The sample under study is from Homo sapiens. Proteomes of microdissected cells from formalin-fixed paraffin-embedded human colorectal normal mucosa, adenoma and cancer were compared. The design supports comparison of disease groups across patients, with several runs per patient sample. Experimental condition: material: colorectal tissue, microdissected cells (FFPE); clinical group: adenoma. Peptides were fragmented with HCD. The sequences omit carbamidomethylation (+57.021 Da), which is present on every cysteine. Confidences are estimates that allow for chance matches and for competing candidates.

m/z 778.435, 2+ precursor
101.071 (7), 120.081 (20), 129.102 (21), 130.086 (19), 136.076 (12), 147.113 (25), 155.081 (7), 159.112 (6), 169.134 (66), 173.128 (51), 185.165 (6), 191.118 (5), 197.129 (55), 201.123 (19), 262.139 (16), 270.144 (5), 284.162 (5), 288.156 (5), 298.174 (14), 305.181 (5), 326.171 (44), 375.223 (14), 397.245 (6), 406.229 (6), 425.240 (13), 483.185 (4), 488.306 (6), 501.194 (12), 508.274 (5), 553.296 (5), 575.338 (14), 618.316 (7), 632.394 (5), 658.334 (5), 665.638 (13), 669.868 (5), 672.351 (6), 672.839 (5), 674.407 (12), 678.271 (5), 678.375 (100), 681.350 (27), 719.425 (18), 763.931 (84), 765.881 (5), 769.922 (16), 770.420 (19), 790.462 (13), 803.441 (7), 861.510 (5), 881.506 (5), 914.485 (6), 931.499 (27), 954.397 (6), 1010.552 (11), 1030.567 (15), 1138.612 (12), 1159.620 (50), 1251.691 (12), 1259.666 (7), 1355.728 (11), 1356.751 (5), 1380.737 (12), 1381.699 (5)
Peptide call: SLPVEVQEVSLLDK [99%]
Mods: none
Chemical formula: C69H118N16O24
Explained intensity: 64%
Cleavages seen: 12 of 13
Protein: Regulation of nuclear pre-mRNA domain-containing protein 1A (RPRD1A, Q96P16)
Protein positions: 189-202
Order taken from the database: S1-L2
Marked peaks: y_12^2+ (678.38) | int PV-28 (169.13) | int PV (197.13) | a_2 (173.13) | y_10 (1159.62) | int PVE (326.17) | y_8 (931.50) | y_1 (147.11) | y_1-18 (129.10) | parent-17^2+ 13C (770.42) | b_2 (201.12) | y_1-17 (130.09) | parent-17^2+ (769.92) | y_2 (262.14) | y_9 (1030.57) | y_5 (575.34) | y_3 (375.22) | b_3 (298.17) | int PVEV (425.24) | y_6 (674.41) | y_12 (1355.73) | y_7 (803.44) | imm(Q) (101.07) | y_8-17 (914.49) | b_4 (397.25) | y_4 (488.31) | y_12-17^2+ (669.87) | b_5-18 (508.27) | int PVEVQ (553.30)
Probably co-isolated: FASYCLTEPGSGSDAASLLTSAK [z=3] - y_3 (305.18) | y_4 (406.23) | y_6 (632.39) | y_7 (719.43) | y_8 (790.46)